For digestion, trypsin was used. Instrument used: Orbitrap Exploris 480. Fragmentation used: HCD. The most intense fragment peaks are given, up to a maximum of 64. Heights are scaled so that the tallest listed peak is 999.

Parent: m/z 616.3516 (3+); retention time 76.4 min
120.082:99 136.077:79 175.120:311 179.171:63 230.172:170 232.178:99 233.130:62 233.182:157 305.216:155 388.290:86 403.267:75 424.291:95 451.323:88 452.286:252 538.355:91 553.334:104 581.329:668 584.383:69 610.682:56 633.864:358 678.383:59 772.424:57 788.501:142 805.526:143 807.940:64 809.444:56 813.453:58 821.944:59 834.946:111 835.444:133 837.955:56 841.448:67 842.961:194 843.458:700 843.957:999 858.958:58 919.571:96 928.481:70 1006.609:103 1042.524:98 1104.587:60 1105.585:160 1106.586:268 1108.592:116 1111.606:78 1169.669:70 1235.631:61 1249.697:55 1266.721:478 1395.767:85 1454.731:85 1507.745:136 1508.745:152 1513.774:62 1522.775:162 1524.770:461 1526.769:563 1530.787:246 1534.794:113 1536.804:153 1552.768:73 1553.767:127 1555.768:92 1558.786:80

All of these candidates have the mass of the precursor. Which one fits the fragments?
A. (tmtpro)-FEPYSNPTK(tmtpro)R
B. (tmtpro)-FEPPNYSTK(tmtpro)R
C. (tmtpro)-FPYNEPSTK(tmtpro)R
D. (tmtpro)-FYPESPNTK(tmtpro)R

A, namely (tmtpro)-FEPYSNPTK(tmtpro)R.

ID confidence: 99%
Identified fragments: F immonium 120.082 | Y immonium 136.077 | y1 175.120 | whole tag 305.216 | y4 2+ 403.267 | a1 424.291 | b1 452.286 | a2 553.334 | b2 581.329 | p-NH3 3+ 610.682 | y8 2+ 633.864 | b3 678.383 | y4-NH3 788.501 | y4 805.526 | a4 813.453 | b4 841.448 | y5 919.571 | b5 928.481 | y6 1006.609 | b6 1042.524 | y7 1169.669 | y8-NH3 1249.697 | y8 1266.721 | y9 1395.767